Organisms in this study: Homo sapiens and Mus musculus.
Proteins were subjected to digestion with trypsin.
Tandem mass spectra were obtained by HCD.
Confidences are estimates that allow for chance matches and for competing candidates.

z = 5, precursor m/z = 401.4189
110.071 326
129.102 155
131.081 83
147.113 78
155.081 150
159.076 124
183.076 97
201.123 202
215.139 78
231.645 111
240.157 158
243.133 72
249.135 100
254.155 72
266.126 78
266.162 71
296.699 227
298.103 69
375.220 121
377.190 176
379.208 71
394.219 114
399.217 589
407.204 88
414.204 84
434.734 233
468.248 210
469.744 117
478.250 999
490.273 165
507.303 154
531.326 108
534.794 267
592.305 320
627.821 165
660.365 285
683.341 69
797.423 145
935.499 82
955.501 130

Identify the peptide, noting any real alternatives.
{"KHQLLEADISAHEDRLK": "secure, 99%"}

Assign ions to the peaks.
y8^2 at 478.250 | y6^2 at 399.217 | immonium H at 110.071 | y10^2 at 592.305 | y5 at 660.365 | y9^2 at 534.794 | y7^2 at 434.734 | b8^2 at 468.248 | int(IS) at 201.123 | b3-17 at 377.190 | b4-17 at 490.273 | y11^2 at 627.821 | y1-18 at 129.102 | b4 at 507.303 | y6 at 797.423 | y8 at 955.501 | int(SA) at 159.076 | b6^2 at 375.220 | y8-17^2 at 469.744 | b3 at 394.219 | y4 at 531.326 | b2-17 at 249.135 | int(SA-28) at 131.081 | b8 at 935.499 | int(LE-28) at 215.139 | int(HQ) at 266.126 | y1 at 147.113 | int(LE) at 243.133 | b4^2 at 254.155 | b2 at 266.162 | b10^3 at 379.208 | y12-18^2 at 683.341